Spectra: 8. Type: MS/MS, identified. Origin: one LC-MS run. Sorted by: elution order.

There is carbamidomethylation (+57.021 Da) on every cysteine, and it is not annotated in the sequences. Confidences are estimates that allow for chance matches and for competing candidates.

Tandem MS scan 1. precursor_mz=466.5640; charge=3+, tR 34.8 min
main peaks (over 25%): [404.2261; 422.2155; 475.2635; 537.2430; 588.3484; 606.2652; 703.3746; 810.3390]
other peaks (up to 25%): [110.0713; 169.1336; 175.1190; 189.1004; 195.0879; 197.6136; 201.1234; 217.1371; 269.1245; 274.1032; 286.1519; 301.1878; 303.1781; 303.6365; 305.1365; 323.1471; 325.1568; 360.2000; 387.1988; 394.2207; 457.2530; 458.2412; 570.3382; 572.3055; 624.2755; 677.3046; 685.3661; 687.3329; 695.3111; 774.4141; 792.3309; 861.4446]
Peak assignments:
y1 +R: 175.12
y2 +Q: 303.18
y3 +T: 404.23
y4 +A: 475.26
y5 +L: 588.35
y6 +D: 703.37
y7 +A: 774.41
y8 +S: 861.44
b2 +HG: 195.09
b3 +Q: 323.15
b4 +V: 422.22
b5 +D: 537.24
b5^2: 269.12
b6 +S: 624.28
b7 +A: 695.31
b8 +D: 810.34
y2-NH3: 286.15
y3-NH3: 387.20
y4-H2O: 457.25
y4-NH3: 458.24
y5-H2O: 570.34
y6-H2O: 685.37
b3-H2O: 305.14
b6-H2O: 606.27
b6-H2O^2: 303.64
b7-H2O: 677.30
b8-H2O: 792.33
a4: 394.22
int DSA: 274.10
immonium H: 110.07
ID: HGQVDSADLATQR (99%)

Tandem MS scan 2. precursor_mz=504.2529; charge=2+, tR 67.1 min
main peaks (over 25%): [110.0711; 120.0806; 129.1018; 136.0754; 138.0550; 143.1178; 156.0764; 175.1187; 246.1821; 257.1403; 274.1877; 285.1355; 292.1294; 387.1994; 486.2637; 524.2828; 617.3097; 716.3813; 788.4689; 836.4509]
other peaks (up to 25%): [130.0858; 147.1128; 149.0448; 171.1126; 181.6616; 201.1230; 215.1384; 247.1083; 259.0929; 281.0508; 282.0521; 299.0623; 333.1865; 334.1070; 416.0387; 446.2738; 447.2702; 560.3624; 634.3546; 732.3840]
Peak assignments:
y1 +R: 175.12
y3 +PD: 387.20
y4 +V: 486.26
y5 +M: 617.31
y6 +V: 716.38
b3 +SGF: 292.13
immonium F: 120.08
ID: SGFVMVPDR (99%)

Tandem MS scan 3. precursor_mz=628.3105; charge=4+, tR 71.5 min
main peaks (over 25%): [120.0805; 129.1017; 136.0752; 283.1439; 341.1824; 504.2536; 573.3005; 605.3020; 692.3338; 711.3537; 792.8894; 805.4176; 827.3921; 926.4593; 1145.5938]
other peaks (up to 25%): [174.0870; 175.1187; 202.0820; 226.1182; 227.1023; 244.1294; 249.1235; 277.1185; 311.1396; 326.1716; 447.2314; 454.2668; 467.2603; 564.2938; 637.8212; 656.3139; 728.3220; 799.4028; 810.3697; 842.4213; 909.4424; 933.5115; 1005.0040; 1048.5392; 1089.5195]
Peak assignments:
y1 +R: 175.12
y4 +SAN: 447.23
y5 +G: 504.25
y6 +T: 605.30
y7 +S: 692.33
y8 +L: 805.42
y9 +K: 933.51
y9^2: 467.26
y10 +D: 1048.54
y11 +P: 1145.59
y11^2: 573.30
y12^2 +E: 637.82
y13^2 +F: 711.35
y14^2 +Y: 792.89
y15^2 +V: 842.42
y18^2 +PEV: 1005.00
y22^3: 799.40
b2 +NS: 202.08
b7: 728.32
b8 +V: 827.39
b9 +V: 926.46
b10 +Y: 1089.52
y11-H2O^2: 564.29
b8-NH3: 810.37
a2: 174.09
int PE: 227.10
int DK: 244.13
int FE-CO: 249.12
int FE: 277.12
int YF-CO: 283.14
int YF: 311.14
int PEV: 326.17
int DKP: 341.18
int KPEV: 454.27
immonium F: 120.08
immonium Y: 136.08
ID: NSGDKPEVVYFEPDKLSTGSANR (99%)

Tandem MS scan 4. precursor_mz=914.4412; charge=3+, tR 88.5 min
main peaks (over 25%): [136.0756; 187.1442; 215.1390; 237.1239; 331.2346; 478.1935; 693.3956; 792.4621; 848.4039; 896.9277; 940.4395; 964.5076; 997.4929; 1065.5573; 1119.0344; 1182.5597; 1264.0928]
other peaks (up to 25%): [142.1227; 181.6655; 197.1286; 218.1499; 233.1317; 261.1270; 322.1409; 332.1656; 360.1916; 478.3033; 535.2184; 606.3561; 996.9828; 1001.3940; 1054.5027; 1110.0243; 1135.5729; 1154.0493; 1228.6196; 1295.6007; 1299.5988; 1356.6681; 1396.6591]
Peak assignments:
y2 +AK: 218.15
y3 +L: 331.23
y4 +F: 478.30
y6 +GA: 606.36
y7 +S: 693.40
y8 +V: 792.46
y10 +GD: 964.51
y11 +T: 1065.56
y12 +Y: 1228.62
y14 +GA: 1356.67
y17^2 +HDS: 848.40
y18^2 +P: 896.93
y19^2 +S: 940.44
y20^2 +L: 996.98
y21^2 +D: 1054.50
y23^2 +AQ: 1154.05
y24^2 +G: 1182.56
y25^2 +Y: 1264.09
b2 +LT: 215.14
y22-NH3^2: 1110.02
b2-H2O: 197.13
b3-H2O: 360.19
a2: 187.14
int TYG: 322.14
immonium Y: 136.08
y20^2 13C: 997.49
ID: LTYGAQDLSPHDSGAYTGDVSGAFLAK (99%)

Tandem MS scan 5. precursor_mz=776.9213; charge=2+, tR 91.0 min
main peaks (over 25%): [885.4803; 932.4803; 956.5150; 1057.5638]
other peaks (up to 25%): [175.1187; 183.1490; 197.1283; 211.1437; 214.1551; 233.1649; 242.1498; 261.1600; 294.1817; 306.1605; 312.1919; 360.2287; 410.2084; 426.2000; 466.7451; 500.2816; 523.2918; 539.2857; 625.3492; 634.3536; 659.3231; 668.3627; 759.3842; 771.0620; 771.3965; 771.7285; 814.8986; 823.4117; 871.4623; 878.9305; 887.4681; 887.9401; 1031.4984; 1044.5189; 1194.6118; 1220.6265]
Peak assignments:
y1 +R: 175.12
y9: 885.48
y10 +A: 956.52
y11 +T: 1057.56
y13^2 +PL: 634.35
b7: 668.36
y8-NH3: 771.40
y13-H2O^2: 625.35
int PLT-H2O: 294.18
int PLT: 312.19
ID: GLDPLTAPGSIVEGAR (90%)
Probably mixed in: FLVYVPGASSTGISR (2+), giving b2 261.16, b3 360.23, b4 523.29, y10 932.48, y12 1194.61

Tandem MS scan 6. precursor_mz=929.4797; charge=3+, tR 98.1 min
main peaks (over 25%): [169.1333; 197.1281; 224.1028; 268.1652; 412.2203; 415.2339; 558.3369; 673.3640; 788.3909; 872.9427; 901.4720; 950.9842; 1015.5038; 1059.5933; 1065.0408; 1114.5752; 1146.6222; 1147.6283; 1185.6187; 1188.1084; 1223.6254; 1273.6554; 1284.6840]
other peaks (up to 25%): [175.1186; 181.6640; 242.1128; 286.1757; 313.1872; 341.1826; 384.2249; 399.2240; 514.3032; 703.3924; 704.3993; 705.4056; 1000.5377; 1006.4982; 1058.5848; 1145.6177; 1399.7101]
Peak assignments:
y1 +R: 175.12
y6: 558.34
y7 +D: 673.36
y8 +D: 788.39
y9 +L: 901.47
y10 +V: 1000.54
y12 +GQ: 1185.62
y13 +V: 1284.68
y14 +D: 1399.71
y17^2 +HAH: 872.94
y19^2 +GV: 950.98
y20^2 +E: 1015.50
y21^2 +V: 1065.04
y22^2 +V: 1114.58
y23^2 +F: 1188.11
y24^2 +A: 1223.63
b3 +GSP: 242.11
b4 +V: 341.18
b5 +A: 412.22
y20-H2O^2: 1006.50
b3-H2O: 224.10
a4: 313.19
a5: 384.22
int PV-CO: 169.13
int PV: 197.13
int PVA: 268.17
int PVAF: 415.23
int PVAFV: 514.30
ID: GSPVAFVVEGVHAHDVGQVLDDGGVAVR (99%)

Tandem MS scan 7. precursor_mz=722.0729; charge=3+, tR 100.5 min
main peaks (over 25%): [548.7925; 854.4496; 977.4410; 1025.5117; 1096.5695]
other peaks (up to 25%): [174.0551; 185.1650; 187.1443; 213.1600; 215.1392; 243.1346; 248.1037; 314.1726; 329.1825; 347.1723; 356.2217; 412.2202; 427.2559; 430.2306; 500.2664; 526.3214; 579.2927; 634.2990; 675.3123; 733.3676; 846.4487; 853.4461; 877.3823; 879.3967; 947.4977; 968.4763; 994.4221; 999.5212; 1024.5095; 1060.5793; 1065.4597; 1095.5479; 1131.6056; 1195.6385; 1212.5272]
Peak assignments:
y9: 999.52
y9^2: 500.27
y10 +P: 1096.57
y10^2: 548.79
y11 +V: 1195.64
b2 +TL: 215.14
b3 +N: 329.18
b4 +T: 430.23
b4-H2O: 412.22
a2: 187.14
int LE: 243.13
int ALE: 314.17
int IALE: 427.26
ID: TLNTIALELVPPNLEGGKER (90%)
Probably mixed in: IVSLGAFEHFADGAGDAGFER (3+), giving b2 213.16, y5 579.29, y9 879.40, y10 994.42, y11 1065.46, y12 1212.53

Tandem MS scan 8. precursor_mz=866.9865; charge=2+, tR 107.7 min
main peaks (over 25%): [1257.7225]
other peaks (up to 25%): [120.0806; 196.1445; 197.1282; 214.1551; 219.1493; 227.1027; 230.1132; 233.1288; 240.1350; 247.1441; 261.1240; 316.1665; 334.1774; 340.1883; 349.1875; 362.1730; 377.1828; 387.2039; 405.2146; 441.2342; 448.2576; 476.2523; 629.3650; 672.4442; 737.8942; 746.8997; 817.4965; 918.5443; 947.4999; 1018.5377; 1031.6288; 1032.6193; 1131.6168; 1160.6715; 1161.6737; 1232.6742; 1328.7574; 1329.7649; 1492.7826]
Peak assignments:
y7: 817.50
y8 +T: 918.54
y9 +I: 1031.63
y10 +E: 1160.67
y11 +P: 1257.72
y11^2: 629.37
y12 +A: 1328.76
b2 +FV: 247.14
b3 +S: 334.18
b4 +A: 405.21
b5 +A: 476.25
b3-H2O: 316.17
b4-H2O: 387.20
a2: 219.15
a5: 448.26
int PE: 227.10
int SAA: 230.11
int AAP: 240.14
int PEI: 340.19
int PEIT: 441.23
immonium F: 120.08
y10 13C: 1161.67
y12 13C: 1329.76
ID: FVSAAPEITPFALTLR (99%)
Probably mixed in: QIPYTLACDLLLTGR (2+), giving y6 672.44, y8 947.50, y9 1018.54, y10 1131.62, y11 1232.67, y13 1492.78

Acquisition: The sample analysed here came from Mycobacterium tuberculosis H37Rv. Cultures induced with anhydrotetracycline 36 h, labelled with azidohomoalanine 12 h; newly synthesized proteins captured on alkyne click-chemistry resin, on-column trypsin digestion; label-free LC-MS/MS on Orbitrap Eclipse. Cleaved with trypsin. The mass spectrometer used for acquisition was Orbitrap Eclipse.